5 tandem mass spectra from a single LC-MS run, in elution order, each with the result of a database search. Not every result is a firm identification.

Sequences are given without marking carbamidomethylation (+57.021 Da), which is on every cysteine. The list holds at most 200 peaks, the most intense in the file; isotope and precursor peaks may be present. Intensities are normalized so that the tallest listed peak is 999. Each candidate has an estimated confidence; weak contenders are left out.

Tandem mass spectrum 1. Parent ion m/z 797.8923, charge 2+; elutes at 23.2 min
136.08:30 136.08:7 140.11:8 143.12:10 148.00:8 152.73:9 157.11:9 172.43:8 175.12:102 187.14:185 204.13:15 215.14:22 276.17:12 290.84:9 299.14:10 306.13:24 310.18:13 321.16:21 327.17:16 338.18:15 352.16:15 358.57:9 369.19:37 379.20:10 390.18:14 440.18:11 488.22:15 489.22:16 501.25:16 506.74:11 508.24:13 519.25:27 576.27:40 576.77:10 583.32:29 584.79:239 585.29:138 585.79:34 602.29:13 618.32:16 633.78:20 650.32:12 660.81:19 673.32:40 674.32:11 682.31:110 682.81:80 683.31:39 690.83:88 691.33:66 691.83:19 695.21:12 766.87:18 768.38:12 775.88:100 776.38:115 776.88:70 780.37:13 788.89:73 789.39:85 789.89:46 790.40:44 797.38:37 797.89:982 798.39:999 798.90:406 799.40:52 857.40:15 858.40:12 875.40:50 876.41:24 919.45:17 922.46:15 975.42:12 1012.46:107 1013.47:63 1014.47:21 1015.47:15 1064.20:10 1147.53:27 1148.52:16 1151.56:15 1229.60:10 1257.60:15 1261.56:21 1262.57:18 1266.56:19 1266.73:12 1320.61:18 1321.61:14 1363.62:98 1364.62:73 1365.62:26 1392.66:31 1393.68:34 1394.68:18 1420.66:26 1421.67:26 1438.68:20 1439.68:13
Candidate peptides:
* TIPDRHW[Oxidation]ATYYR	75%
* another sequence or form	25%
What each peak is:
| m/z | ion |
|---|---|
| 136.08 | imm Y |
| 157.11 | y1-H2O+ |
| 175.12 | y1+ |
| 187.14 | a2+ |
| 215.14 | b2+ |
| 321.16 | y2-NH3+ |
| 338.18 | y2+ |
| 369.19 | internal PDR |
| 501.25 | y3+ |
| 506.74 | y7++ |
| 576.27 | y8-NH3++ |
| 576.77 | y8-NH3++ isotope |
| 583.32 | b5+ |
| 584.79 | y8++ |
| 585.29 | y8++ isotope |
| 585.79 | y8++ 2nd isotope |
| 602.29 | y4+ |
| 633.78 | y9-NH3++ |
| 673.32 | y5+ |
| 682.31 | y10-NH3++ |
| 682.81 | y10-NH3++ isotope |
| 683.31 | y10-NH3++ 2nd isotope |
| 690.83 | y10++ |
| 691.33 | y10++ isotope |
| 691.83 | y10++ 2nd isotope |
| 788.89 | prec-H2O++ |
| 789.39 | prec-H2O++ isotope |
| 789.89 | prec-H2O++ 2nd isotope |
| 797.89 | prec++ |
| 798.39 | prec++ isotope |
| 798.90 | prec++ 2nd isotope |
| 799.40 | prec++ 3rd isotope |
| 857.40 | y6-H2O+ |
| 858.40 | y6-H2O+ isotope |
| 875.40 | y6+ |
| 876.41 | y6+ isotope |
| 922.46 | b7+ |
| 1012.46 | y7+ |
| 1013.47 | y7+ isotope |
| 1014.47 | y7+ 2nd isotope |
| 1015.47 | y7+ 3rd isotope |
| 1229.60 | a10+ |
| 1257.60 | b10+ |
| 1266.56 | y9-NH3+ |
| 1363.62 | y10-NH3+ |
| 1364.62 | y10-NH3+ isotope |
| 1365.62 | y10-NH3+ 2nd isotope |
| 1392.66 | a11+ |
| 1393.68 | a11+ isotope |
| 1394.68 | a11+ 2nd isotope |
| 1420.66 | b11+ |
| 1421.67 | b11+ isotope |

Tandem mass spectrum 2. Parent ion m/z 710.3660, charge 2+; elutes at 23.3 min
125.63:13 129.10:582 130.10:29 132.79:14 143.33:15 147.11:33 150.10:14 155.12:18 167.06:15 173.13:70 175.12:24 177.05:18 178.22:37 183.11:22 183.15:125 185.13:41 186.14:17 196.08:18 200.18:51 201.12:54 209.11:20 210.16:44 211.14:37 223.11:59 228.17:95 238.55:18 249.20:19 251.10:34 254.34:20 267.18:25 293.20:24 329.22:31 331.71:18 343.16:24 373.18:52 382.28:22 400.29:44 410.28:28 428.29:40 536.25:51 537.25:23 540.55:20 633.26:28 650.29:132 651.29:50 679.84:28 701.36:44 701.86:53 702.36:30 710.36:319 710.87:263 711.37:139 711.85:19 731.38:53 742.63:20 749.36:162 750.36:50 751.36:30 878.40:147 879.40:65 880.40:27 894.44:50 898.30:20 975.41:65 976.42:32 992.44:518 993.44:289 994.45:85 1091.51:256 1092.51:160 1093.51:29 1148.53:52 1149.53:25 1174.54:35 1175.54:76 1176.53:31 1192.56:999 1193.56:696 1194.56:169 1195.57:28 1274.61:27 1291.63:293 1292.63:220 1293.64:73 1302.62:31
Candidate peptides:
* KVTVNEVNYTD[Dehydrated]R	60%
* KVTVNEVNYT[Dehydrated]DR	25%
What each peak is for the leading candidate:
| m/z | ion |
|---|---|
| 173.13 | internal VT-CO |
| 175.12 | y1+ |
| 183.11 | internal VT-H2O |
| 200.18 | a2+ |
| 201.12 | internal VT |
| 210.16 | b2-H2O+ |
| 211.14 | b2-NH3+ |
| 228.17 | b2+ |
| 329.22 | b3+ |
| 343.16 | internal VNE |
| 373.18 | y3+ |
| 400.29 | a4+ |
| 410.28 | b4-H2O+ |
| 428.29 | b4+ |
| 536.25 | y4+ |
| 537.25 | y4+ isotope |
| 633.26 | y5-NH3+ |
| 650.29 | y5+ |
| 651.29 | y5+ isotope |
| 701.36 | prec-H2O++ |
| 701.86 | prec-NH3++ |
| 702.36 | prec-NH3++ isotope |
| 710.36 | prec++ |
| 710.87 | prec++ isotope |
| 711.37 | prec++ 2nd isotope |
| 749.36 | y6+ |
| 750.36 | y6+ isotope |
| 751.36 | y6+ 2nd isotope |
| 878.40 | y7+ |
| 879.40 | y7+ isotope |
| 880.40 | y7+ 2nd isotope |
| 975.41 | y8-NH3+ |
| 976.42 | y8-NH3+ isotope |
| 992.44 | y8+ |
| 993.44 | y8+ isotope |
| 994.45 | y8+ 2nd isotope |
| 1091.51 | y9+ |
| 1092.51 | y9+ isotope |
| 1093.51 | y9+ 2nd isotope |
| 1174.54 | y10-H2O+ |
| 1175.54 | y10-NH3+ |
| 1192.56 | y10+ |
| 1193.56 | y10+ isotope |
| 1194.56 | y10+ 2nd isotope |
| 1195.57 | y10+ 3rd isotope |
| 1274.61 | y11-NH3+ |
| 1291.63 | y11+ |
| 1292.63 | y11+ isotope |
| 1293.64 | y11+ 2nd isotope |

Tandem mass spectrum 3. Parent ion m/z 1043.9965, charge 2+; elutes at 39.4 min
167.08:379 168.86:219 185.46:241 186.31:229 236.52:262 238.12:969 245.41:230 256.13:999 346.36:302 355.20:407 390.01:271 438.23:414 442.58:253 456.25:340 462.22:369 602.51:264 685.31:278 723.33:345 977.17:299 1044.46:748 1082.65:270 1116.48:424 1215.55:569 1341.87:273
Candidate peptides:
* [Delta:H(2)C(2)]-ASAVTESSLVFENYTEDAK	40%
* another sequence or form	60%
What each peak is:
| m/z | ion |
|---|---|
| 167.08 | b2-H2O+ |
| 238.12 | b3-H2O+ |
| 256.13 | b3+ |
| 355.20 | b4+ |
| 438.23 | b5-H2O+ |
| 456.25 | b5+ |
| 462.22 | y4+ |
| 1116.48 | y9+ |
| 1215.55 | y10+ |

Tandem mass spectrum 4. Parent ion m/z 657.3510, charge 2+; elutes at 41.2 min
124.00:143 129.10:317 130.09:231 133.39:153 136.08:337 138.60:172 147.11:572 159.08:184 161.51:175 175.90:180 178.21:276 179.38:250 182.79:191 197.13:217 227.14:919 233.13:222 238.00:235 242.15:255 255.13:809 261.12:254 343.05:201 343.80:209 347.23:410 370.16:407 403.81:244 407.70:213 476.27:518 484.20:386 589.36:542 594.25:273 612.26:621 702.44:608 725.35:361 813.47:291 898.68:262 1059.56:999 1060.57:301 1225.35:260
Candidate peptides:
* [Delta:H(2)C(2)]-IDDNQLIESIK	90%
What each peak is:
| m/z | ion |
|---|---|
| 129.10 | y1-H2O+ |
| 130.09 | y1-NH3+ |
| 147.11 | y1+ |
| 227.14 | a2+ |
| 242.15 | internal QL |
| 255.13 | b2+ |
| 347.23 | y3+ |
| 370.16 | b3+ |
| 476.27 | y4+ |
| 484.20 | b4+ |
| 589.36 | y5+ |
| 594.25 | b5-H2O+ |
| 612.26 | b5+ |
| 702.44 | y6+ |
| 725.35 | b6+ |
| 813.47 | y7-NH3+ |
| 1059.56 | y9+ |
| 1060.57 | y9+ isotope |

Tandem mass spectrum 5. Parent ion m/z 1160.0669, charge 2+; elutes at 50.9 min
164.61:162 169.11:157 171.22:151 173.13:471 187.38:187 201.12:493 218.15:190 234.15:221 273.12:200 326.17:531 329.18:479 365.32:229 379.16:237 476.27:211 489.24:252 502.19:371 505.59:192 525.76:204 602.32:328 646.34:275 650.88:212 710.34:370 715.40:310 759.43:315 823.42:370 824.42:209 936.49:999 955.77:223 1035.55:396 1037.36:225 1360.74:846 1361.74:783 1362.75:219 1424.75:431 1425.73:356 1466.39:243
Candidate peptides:
* SLQYSQGMPLDYLLSM[Oxidation]IESK	90%
What each peak is:
| m/z | ion |
|---|---|
| 173.13 | a2+ |
| 201.12 | b2+ |
| 234.15 | y2+ |
| 273.12 | internal SQG |
| 326.17 | internal PLD |
| 329.18 | b3+ |
| 379.16 | internal QYS |
| 476.27 | y4+ |
| 489.24 | internal PLDY |
| 602.32 | internal PLDYL |
| 646.34 | y6-CH4SO+ |
| 710.34 | y6+ |
| 715.40 | internal PLDYLL |
| 759.43 | y7-CH4SO+ |
| 823.42 | y7+ |
| 824.42 | y7+ isotope |
| 1360.74 | y12-CH4SO+ |
| 1361.74 | y12-CH4SO+ isotope |
| 1362.75 | y12-CH4SO+ 2nd isotope |
| 1424.75 | y12+ |

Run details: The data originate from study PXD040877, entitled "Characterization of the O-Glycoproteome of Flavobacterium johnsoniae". Species: Flavobacterium johnsoniae UW101. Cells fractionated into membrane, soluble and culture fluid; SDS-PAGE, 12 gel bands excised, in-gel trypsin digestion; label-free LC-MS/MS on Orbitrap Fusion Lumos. Conditions of this sample: strain: UW101; extract: SDS-PAGE gel bands, trypsin digest. Digest: trypsin. Acquired on Orbitrap Fusion Lumos.